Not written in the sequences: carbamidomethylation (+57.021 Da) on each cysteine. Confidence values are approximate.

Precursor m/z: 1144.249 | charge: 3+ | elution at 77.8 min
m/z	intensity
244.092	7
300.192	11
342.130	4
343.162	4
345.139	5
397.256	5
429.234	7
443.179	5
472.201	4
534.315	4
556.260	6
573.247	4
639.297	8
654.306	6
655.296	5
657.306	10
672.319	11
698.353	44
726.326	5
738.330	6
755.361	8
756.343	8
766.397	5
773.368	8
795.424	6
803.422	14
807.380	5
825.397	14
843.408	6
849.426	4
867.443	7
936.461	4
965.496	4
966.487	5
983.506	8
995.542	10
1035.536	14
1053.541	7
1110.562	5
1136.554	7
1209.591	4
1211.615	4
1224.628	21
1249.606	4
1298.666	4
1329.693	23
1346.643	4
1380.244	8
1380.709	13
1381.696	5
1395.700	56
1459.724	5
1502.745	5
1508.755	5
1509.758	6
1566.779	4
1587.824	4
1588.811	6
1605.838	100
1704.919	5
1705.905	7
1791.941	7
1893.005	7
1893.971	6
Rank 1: SIVENETPIPDETLTSVPIPSTDSINFHHIK [99%]
Modified residues: none; Formula: C152H240N38O52; Calculated mass: 3429.7304 Da; Share of listed intensity explained: 73%; Neutral mass: 3429.725 Da; Order not fixed by the main ion series: S1-V3, N5-E6, P8-I9, P10-L14, P18-I19, P20-S21, S24-I25, N26-F27, H29-K31
Fragment matches:
244.092	7	int(EN)
300.192	11	b3
342.130	4	int(PDE)
343.162	4	int(VEN)
345.139	5	int(NET)
397.256	5	y3
429.234	7	b4
443.179	5	int(PDET)
472.201	4	int(VENE)
534.315	4	y4
556.260	6	int(PDETL)
573.247	4	n/a
639.297	8	n/a
654.306	6	b6-H2O
655.296	5	b6-NH3
657.306	10	int(PDETLT)
672.319	11	b6
698.353	44	y12++
726.326	5	n/a
738.330	6	n/a
755.361	8	b7-H2O
756.343	8	b7-NH3
766.397	5	n/a
773.368	8	b7
795.424	6	y6
803.422	14	y14++
807.380	5	n/a
825.397	14	n/a
843.408	6	n/a
849.426	4	n/a
867.443	7	n/a
936.461	4	n/a
965.496	4	b9-H2O
966.487	5	b9-NH3
983.506	8	b9
995.542	10	y8
1035.536	14	n/a
1053.541	7	n/a
1110.562	5	y9
1136.554	7	n/a
1209.591	4	n/a
1211.615	4	y10
1224.628	21	y22++
1249.606	4	n/a
1298.666	4	n/a
1329.693	23	y24++
1346.643	4	n/a
1380.244	8	n/a
1380.709	13	n/a
1381.696	5	n/a
1395.700	56	y12
1459.724	5	n/a
1502.745	5	n/a
1508.755	5	b28-H2O++
1509.758	6	n/a
1566.779	4	n/a
1587.824	4	y14-H2O
1588.811	6	y14-NH3
1605.838	100	y14
1704.919	5	y15
1705.905	7	n/a
1791.941	7	y16
1893.005	7	y17
1893.971	6	n/a

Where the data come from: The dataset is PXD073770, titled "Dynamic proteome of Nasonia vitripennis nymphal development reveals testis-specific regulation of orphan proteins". Organism: Nasonia vitripennis. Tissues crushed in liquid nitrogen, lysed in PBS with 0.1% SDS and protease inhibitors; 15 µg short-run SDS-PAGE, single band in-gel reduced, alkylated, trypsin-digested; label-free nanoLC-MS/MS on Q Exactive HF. Digestion: trypsin. The instrument used was Q Exactive HF.